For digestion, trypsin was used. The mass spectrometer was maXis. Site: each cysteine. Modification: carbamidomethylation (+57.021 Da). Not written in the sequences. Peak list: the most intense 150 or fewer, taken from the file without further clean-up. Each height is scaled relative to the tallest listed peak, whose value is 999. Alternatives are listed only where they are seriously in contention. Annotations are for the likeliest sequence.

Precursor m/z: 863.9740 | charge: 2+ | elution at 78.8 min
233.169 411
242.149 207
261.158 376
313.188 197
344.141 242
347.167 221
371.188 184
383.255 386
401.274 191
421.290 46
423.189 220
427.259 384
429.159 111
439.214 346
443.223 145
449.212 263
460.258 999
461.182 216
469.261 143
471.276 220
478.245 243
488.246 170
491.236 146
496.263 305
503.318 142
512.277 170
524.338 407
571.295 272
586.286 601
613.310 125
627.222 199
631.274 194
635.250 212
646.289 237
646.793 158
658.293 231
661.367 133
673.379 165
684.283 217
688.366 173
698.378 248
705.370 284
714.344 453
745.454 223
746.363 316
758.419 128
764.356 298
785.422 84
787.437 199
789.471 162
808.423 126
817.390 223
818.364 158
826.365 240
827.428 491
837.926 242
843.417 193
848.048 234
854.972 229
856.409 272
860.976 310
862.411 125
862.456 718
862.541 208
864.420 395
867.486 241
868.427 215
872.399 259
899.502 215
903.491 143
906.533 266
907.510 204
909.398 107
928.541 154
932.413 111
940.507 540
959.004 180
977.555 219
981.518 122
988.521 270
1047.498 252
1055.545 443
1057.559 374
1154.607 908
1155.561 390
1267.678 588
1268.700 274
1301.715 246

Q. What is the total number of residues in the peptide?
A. 14 amino acid residues.

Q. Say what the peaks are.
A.
233.169 a2
261.158 b2
313.188 int. AQL
439.214 y3
443.223 b4-NH3
460.258 b4
586.286 y4
698.378 y11^2
714.344 y5
787.437 b7
827.428 y6
854.972 precursor-H2O^2
940.507 y7
1055.545 y8
1154.607 y9
1267.678 y10

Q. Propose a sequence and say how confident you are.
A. LFAQLVDLLQFYEK
Assignment confidence: 0.99

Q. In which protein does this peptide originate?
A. EMB2765 (AXX17_At2g35650, A0A178VV92), residues 344 to 357 (not unique: other genes encoding it, 4).